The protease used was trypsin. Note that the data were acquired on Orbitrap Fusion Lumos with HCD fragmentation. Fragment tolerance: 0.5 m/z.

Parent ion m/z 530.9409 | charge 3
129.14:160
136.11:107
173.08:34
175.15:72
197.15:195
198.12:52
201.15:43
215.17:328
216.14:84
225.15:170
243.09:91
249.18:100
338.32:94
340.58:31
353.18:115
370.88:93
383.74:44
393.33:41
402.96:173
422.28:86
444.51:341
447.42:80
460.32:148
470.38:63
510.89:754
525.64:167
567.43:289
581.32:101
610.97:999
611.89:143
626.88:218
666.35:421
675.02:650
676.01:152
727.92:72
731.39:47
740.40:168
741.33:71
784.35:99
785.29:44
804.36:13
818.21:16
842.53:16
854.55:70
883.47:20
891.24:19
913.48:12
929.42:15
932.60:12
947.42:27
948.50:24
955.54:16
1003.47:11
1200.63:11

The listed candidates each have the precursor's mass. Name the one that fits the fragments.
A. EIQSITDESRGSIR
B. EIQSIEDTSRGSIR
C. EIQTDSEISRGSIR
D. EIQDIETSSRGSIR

Choose A, EIQSITDESRGSIR.

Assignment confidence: 99%
Fragment ions: 215.17 [a2]; 243.09 [b2]; 338.32 [y6²⁺]; 370.88 [b3]; 402.96 [y7²⁺]; 460.32 [y8²⁺]; 510.89 [y9²⁺]; 567.43 [y10²⁺]; 610.97 [y11²⁺]; 675.02 [y6]; 676.01 [y6 isotope]; 731.39 [y13²⁺]